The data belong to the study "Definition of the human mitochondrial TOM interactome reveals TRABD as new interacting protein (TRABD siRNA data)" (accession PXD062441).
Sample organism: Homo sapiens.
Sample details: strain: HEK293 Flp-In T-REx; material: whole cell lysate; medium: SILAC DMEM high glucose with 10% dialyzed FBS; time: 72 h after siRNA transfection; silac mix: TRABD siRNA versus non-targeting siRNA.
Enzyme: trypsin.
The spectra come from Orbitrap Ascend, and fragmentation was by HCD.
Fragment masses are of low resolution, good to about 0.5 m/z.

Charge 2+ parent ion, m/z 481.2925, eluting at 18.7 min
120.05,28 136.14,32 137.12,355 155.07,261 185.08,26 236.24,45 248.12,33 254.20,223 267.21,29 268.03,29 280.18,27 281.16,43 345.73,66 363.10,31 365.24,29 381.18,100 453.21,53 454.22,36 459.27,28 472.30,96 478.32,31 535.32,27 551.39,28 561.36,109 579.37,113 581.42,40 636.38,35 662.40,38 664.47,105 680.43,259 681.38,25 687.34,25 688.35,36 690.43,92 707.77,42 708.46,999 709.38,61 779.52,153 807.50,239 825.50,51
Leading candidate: R[Label:13C(6)15N(4)]LTPTEVK[Label:13C(6)15N(2)] - 99%
PTMs: a heavy SILAC label on R1 and a heavy SILAC label on K8
Monoisotopic mass: 960.5723 Da
Precursor error: -1.9 ppm
Bond coverage: 6 of 7
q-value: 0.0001
Organism: Homo sapiens
Precursor neutral mass: 960.570 Da
Stretches of unproven order: R1-L2
Assigned peaks:
y1-H2O 137.12
y1 155.07
y2-H2O 236.24
y2 254.20
b2 280.18
b3-H2O 363.10
y3-H2O 365.24
b3 381.18
precursor-H2O^2 472.30
b4 478.32
a5 551.39
b5-H2O 561.36
b5 579.37
y5 581.42
y6-H2O 664.47
a6 680.43
b6-H2O 690.43
b6 708.46
b6 13C 709.38
a7 779.52
b7 807.50